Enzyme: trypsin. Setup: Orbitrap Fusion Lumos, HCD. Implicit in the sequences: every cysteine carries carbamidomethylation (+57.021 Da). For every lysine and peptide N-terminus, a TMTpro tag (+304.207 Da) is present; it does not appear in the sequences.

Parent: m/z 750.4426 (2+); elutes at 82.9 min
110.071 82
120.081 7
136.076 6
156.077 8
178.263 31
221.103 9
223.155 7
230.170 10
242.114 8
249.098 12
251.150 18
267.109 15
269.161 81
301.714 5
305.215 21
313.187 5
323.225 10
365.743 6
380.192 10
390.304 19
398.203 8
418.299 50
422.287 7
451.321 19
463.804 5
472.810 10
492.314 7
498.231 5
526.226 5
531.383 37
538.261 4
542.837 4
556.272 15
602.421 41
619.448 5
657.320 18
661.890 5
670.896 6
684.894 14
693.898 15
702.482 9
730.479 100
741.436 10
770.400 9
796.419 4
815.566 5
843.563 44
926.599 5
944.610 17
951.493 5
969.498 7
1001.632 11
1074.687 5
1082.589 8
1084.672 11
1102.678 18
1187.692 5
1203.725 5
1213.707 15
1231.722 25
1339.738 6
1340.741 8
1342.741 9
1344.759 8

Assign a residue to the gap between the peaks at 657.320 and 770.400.
Observed 113.080, residue mass 113.084, matched to leucine or isoleucine (L/I).

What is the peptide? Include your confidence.
ILAQITGTEHL
Est. probability: 0.99

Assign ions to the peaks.
110.071 [imm. H]; 249.098 [int(EH-H2O)]; 251.150 [y2-H2O]; 267.109 [int(EH)]; 269.161 [y2]; 305.215 [intact tag]; 313.187 [int(LAQ)]; 380.192 [y3-H2O]; 390.304 [a1]; 398.203 [y3]; 418.299 [b1]; 531.383 [b2]; 538.261 [y5-H2O]; 556.272 [y5]; 602.421 [b3]; 657.320 [y6]; 684.894 [b10^2]; 702.482 [a4]; 730.479 [b4]; 741.436 [precursor-H2O^2]; 770.400 [y7]; 815.566 [a5]; 843.563 [b5]; 926.599 [b6-H2O]; 944.610 [b6]; 951.493 [y9-H2O]; 969.498 [y9]; 1001.632 [b7]; 1074.687 [a8]; 1082.589 [y10]; 1084.672 [b8-H2O]; 1102.678 [b8]; 1203.725 [a9]; 1213.707 [b9-H2O]; 1231.722 [b9]

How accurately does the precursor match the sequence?
The error is +1.8 ppm relative to the theoretical m/z of 750.4413.